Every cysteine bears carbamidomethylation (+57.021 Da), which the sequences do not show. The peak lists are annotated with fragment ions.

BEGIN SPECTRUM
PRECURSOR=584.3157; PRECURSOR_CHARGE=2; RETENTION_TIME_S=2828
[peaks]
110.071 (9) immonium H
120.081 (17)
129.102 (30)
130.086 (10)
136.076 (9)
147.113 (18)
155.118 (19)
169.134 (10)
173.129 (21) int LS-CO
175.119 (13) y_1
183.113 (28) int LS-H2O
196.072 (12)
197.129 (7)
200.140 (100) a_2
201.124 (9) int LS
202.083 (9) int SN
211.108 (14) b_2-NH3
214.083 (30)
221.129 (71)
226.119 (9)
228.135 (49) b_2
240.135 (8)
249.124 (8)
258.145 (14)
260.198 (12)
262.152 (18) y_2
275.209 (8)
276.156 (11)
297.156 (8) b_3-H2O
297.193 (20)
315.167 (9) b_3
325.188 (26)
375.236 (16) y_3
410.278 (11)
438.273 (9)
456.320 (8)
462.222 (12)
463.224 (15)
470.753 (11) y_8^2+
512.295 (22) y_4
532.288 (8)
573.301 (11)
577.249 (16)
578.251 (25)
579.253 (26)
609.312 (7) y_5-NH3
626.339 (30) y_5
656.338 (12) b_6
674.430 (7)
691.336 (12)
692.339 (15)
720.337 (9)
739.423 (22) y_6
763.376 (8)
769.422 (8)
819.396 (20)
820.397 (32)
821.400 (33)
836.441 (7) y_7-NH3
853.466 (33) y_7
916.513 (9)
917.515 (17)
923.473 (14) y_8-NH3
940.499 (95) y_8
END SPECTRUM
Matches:
1. NLSNLNHISR (firm, 99%)
Modified residues: none; Formula: C48H82N18O16; Calculated monoisotopic mass: 1166.6156 Da; Error: +1.1 ppm; Share of listed intensity explained: 46%; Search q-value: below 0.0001; Protein match: Stage II sporulation protein E (rsbU, D5RCK9); Position in protein: 112-121; Protein's organism: Fusobacterium nucleatum

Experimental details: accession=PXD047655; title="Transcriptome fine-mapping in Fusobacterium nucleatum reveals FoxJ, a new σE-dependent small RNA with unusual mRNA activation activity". The sample was sourced from Fusobacterium nucleatum subsp. nucleatum ATCC 23726. Conditions of this sample: strain: ATCC 23726; material: cells; genome: NZ_CP028109.1. Digestion: trypsin. MS/MS on Orbitrap Fusion, fragmentation by HCD.